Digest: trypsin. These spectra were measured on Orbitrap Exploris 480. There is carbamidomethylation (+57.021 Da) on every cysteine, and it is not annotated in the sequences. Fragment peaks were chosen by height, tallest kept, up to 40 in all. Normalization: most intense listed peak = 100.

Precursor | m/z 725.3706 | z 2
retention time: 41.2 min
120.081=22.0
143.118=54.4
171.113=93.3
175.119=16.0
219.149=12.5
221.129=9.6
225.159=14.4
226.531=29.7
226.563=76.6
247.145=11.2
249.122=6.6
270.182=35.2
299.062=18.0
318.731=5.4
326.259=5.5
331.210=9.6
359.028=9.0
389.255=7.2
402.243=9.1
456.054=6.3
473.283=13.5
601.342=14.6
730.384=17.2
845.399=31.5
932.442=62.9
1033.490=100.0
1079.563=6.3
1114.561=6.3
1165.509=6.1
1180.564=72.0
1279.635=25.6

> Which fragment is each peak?
120.08 [immonium F], 143.12 [a2], 171.11 [b2], 175.12 [y1], 219.15 [internal-VF-CO], 221.13 [internal-FT-CO], 247.15 [internal-VF], 249.12 [internal-FT], 270.18 [b3], 331.21 [y3], 402.24 [y4], 473.28 [y5], 601.34 [y6], 730.38 [y7], 932.44 [y9], 1033.49 [y10], 1180.56 [y11], 1279.64 [y12]

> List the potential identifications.
* AVVFTSDEQAAGVR [99%]

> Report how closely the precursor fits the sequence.
The theoretical m/z is 725.3703, which gives an error of +0.5 ppm.